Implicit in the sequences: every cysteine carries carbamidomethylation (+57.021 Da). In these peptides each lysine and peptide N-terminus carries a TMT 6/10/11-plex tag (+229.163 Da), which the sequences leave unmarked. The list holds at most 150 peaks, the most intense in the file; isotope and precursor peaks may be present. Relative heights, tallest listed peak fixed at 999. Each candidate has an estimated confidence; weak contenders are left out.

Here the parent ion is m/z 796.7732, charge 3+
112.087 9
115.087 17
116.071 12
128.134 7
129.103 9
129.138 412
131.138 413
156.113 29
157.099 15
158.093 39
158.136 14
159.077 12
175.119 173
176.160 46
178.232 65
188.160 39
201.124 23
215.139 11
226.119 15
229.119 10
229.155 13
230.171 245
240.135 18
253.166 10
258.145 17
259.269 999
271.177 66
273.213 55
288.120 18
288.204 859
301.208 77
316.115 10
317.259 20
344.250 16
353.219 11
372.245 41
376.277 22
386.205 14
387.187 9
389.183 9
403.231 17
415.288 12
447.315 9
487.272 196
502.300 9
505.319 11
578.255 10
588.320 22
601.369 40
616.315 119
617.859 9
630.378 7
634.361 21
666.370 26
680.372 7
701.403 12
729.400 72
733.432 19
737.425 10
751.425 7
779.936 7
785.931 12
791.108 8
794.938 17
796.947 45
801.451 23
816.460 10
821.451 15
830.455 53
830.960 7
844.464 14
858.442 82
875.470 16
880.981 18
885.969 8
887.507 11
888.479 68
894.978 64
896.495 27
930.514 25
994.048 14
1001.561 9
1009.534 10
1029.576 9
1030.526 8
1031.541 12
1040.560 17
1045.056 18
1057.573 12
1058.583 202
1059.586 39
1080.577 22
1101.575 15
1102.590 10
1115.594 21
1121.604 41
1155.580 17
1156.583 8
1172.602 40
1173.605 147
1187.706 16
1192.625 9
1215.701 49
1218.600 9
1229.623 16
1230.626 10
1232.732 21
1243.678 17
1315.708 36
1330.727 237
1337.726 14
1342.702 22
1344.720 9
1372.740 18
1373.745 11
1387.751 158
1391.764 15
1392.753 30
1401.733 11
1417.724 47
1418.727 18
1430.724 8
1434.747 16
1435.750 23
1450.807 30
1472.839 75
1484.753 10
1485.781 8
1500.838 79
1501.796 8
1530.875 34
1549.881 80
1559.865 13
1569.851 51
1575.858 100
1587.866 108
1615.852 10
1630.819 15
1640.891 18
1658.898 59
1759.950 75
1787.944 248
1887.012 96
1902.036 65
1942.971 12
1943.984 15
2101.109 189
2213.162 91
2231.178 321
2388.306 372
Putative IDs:
1) AADELEKDGISAEVVDLR 0.99
Modified residues: only the fixed ones
Chemical formula: C97[13C]8H176N24[15N]2O36
Precursor error: +1.2 ppm
Matched intensity: 64%
Backbone bonds with an ion: 17 of 17
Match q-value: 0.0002
Protein: Pyruvate dehydrogenase E1 component subunit beta (pdhB, P21882)
Species: Bacillus subtilis
Observed mass: 2387.298 Da
Order not shown by the fragments: none
Peak identities:
| m/z | ion |
|---|---|
| 112.087 | imm. R-NH3 |
| 128.134 | tag reporter |
| 129.138 | tag reporter |
| 131.138 | tag reporter |
| 158.093 | y1-NH3 |
| 159.077 | internal SA |
| 175.119 | y1 |
| 201.124 | internal IS |
| 229.119 | internal EV |
| 230.171 | tag ion |
| 240.135 | internal GIS-H2O |
| 258.145 | internal GIS |
| 271.177 | y2-NH3 |
| 273.213 | a1 |
| 288.120 | internal SAE |
| 288.204 | y2 |
| 301.208 | b1 |
| 316.115 | internal ADE |
| 344.250 | a2 |
| 372.245 | b2 |
| 386.205 | y3-NH3 |
| 387.187 | internal SAEV |
| 403.231 | y3 |
| 487.272 | b3 |
| 502.300 | y4 |
| 588.320 | a4 |
| 601.369 | y5 |
| 616.315 | b4 |
| 701.403 | a5 |
| 729.400 | b5 |
| 785.931 | b11-NH3++ |
| 801.451 | y7 |
| 830.455 | y13++ |
| 830.960 | y13++ isotope |
| 858.442 | b6 |
| 885.969 | b13-NH3++ |
| 888.479 | y8 |
| 1001.561 | y9 |
| 1058.583 | y10 |
| 1059.586 | y10 isotope |
| 1173.605 | y11 |
| 1187.706 | a7 |
| 1215.701 | b7 |
| 1330.727 | b8 |
| 1387.751 | b9 |
| 1472.839 | a10 |
| 1500.838 | b10 |
| 1530.875 | y12 |
| 1559.865 | a11 |
| 1569.851 | b11-H2O |
| 1587.866 | b11 |
| 1640.891 | b12-H2O |
| 1658.898 | b12 |
| 1759.950 | a13 |
| 1787.944 | b13 |
| 1887.012 | b14 |
| 1902.036 | y15 |
| 2101.109 | b16 |
| 2388.306 | p |

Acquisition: The sample under study is from Bacillus subtilis PY79. Experimental condition: strain: PY79; material: mature spores; extract: high pH reversed-phase peptide fraction; fraction: 2. Enzyme used for proteolysis: trypsin. Instrument = Orbitrap Fusion.